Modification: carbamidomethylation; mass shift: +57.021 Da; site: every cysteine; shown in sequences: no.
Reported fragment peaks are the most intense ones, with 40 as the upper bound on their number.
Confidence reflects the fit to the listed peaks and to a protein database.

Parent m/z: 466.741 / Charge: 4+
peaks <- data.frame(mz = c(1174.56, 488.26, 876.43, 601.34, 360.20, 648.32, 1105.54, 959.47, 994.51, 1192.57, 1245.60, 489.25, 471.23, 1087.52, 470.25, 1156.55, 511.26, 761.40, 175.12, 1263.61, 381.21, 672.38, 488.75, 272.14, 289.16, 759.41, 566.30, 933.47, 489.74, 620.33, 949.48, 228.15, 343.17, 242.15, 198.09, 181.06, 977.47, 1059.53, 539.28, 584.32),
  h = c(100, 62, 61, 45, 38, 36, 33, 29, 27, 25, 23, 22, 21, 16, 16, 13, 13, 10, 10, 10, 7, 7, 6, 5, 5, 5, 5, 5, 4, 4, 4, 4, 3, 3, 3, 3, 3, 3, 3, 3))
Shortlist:
1) RAPGEHLDTQSALQANR (0.99)
Modified residues: none
Monoisotopic mass: 1862.9347 Da
Share of listed intensity explained: 90%
Bond coverage: 13 of 16
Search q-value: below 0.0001
Species: Sordaria macrospora
Precursor neutral mass: 1862.935 Da
Assigned peaks: 175.12 -> y1, 228.15 -> b2, 242.15 -> internal LQ, 272.14 -> y2-NH3, 289.16 -> y2, 343.17 -> y3-NH3, 360.20 -> y3, 381.21 -> b7 2+, 470.25 -> y4-H2O, 471.23 -> y4-NH3, 488.26 -> y4, 489.25 -> b9 2+, 511.26 -> b5, 584.32 -> y5-NH3, 601.34 -> y5, 620.33 -> a6, 648.32 -> b6, 672.38 -> y6, 759.41 -> y7, 761.40 -> b7, 876.43 -> b8, 949.48 -> a9, 959.47 -> b9-H2O, 977.47 -> b9, 1087.52 -> b10-H2O, 1105.54 -> b10, 1174.56 -> b11-H2O, 1192.57 -> b11, 1245.60 -> b12-H2O, 1263.61 -> b12

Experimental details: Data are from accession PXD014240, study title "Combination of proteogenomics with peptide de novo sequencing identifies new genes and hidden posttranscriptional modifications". Sample origin: Sordaria macrospora. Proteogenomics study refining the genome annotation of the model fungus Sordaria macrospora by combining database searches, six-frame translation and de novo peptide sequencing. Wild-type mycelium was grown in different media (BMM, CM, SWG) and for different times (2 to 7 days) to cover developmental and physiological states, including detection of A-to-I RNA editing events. Sample details: strain: R19027 (wild type); genotype: wild type; genome: PRJNA391581; material: mycelium; time: 7 days; medium: BMM liquid medium; method: trypsin digestion, pH 8. Proteins were cut into peptides with trypsin.